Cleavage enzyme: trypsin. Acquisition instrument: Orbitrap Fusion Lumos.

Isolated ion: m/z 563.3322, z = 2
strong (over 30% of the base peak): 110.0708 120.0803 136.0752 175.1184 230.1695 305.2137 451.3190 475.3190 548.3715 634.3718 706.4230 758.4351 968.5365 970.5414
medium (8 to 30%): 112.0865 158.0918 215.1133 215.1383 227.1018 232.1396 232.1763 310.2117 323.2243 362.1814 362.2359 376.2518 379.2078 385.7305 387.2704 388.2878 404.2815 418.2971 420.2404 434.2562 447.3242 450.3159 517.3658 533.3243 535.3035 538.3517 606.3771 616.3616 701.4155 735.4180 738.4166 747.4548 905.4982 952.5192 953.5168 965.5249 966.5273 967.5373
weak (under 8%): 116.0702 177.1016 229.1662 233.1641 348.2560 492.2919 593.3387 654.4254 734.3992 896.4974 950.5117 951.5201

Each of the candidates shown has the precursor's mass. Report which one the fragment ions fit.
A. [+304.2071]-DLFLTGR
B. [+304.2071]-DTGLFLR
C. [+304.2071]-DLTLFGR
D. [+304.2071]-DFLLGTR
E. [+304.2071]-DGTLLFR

C ([+304.2071]-DLTLFGR).

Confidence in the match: 99%
Ion assignments:
  112.0865 immonium R-NH3
  120.0803 immonium F
  158.0918 y1-NH3
  175.1184 y1
  215.1133 y2-NH3
  232.1396 y2
  305.2137 intact tag
  362.1814 y3-NH3
  379.2078 y3
  420.2404 b1
  492.2919 y4
  533.3243 b2
  593.3387 y5
  606.3771 a3
  616.3616 b3-H2O
  634.3718 b3
  706.4230 y6
  747.4548 b4